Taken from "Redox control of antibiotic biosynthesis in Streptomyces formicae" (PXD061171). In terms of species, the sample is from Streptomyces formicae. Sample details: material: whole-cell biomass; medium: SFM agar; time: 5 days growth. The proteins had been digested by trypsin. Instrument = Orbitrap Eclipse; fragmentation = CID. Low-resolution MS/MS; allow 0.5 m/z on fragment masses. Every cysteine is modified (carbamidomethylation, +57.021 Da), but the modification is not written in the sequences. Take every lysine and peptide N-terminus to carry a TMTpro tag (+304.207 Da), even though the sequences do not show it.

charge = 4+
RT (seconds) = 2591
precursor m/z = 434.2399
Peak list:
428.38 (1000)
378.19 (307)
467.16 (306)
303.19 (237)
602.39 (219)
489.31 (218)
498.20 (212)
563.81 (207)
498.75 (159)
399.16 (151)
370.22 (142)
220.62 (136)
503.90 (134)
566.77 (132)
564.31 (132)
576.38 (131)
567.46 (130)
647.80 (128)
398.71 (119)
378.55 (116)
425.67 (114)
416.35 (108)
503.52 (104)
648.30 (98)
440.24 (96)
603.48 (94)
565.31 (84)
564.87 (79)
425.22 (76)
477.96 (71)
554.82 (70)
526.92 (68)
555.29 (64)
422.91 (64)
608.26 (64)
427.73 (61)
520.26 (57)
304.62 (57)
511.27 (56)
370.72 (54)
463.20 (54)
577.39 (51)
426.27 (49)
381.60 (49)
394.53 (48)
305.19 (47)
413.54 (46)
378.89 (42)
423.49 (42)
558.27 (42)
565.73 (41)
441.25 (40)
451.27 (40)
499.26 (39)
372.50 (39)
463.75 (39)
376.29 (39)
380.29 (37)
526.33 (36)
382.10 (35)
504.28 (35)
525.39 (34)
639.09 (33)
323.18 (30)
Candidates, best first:
1. ALLHDANSPAHGAR (0.99)
Chemical formula: C68[13C]7H121N23[15N]2O22
Precursor mass error: +0.7 ppm
Share of listed intensity explained: 33%
Source protein: PPM-type phosphatase domain-containing protein (KY5_6288, A0A291QIH3)
Protein positions: 105-118
Organism: Streptomyces formicae
Stretches of unproven order: D5-S8, P9-A10, G12-R14
Peak labels: 303.19 = y3, 440.24 = y4, 220.62 = y4++, 608.26 = y6, 498.20 = y10++, 566.77 = y11++, 378.19 = y11+++, 376.29 = b1, 489.31 = b2, 602.39 = b3, 370.22 = b4++, 563.81 = b8++, 647.80 = b10++, 603.48 = b3 isotope